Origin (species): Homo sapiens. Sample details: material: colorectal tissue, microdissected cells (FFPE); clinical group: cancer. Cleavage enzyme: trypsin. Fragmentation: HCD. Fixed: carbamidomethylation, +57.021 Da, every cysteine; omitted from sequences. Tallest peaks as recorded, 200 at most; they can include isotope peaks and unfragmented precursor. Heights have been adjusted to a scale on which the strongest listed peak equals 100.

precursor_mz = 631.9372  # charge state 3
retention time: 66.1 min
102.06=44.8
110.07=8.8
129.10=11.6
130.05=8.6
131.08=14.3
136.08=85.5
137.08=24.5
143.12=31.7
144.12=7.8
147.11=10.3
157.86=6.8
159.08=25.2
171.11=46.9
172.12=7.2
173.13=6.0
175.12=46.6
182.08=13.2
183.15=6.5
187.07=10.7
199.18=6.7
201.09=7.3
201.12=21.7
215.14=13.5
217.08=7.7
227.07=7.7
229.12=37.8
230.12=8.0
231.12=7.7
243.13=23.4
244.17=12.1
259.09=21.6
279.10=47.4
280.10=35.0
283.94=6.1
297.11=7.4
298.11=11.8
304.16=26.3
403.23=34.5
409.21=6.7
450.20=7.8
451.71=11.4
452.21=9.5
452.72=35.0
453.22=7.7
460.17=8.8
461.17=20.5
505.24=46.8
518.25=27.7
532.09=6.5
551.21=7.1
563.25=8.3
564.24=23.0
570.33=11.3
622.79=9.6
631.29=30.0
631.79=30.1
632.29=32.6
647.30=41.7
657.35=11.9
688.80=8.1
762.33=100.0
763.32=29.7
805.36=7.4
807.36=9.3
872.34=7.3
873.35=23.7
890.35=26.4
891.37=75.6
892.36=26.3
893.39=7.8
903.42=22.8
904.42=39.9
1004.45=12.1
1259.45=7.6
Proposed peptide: SASSGQGGEELEDEDVER, very strong
Mass error: +1.4 ppm
Explained intensity: 33%
Backbone bonds with an ion: 10 of 17
Source protein: Serine/threonine/tyrosine-interacting-like protein 2 (STYXL2, Q5VZP5)
Taxon: Homo sapiens
Measured neutral mass: 1892.790 Da
Residues the ladder does not order: S1-A2, S3-Q6, G7-E10
Labelled peaks: {"175.12": "y1", "304.16": "y2", "403.23": "y3", "518.25": "y4", "647.30": "y5", "762.33": "y6", "891.37": "y7", "1004.45": "y8", "688.80": "y12 2+", "159.08": "b2", "890.35": "b10", "873.35": "y7-H2O", "872.34": "b10-H2O", "131.08": "a2", "102.06": "immonium E"}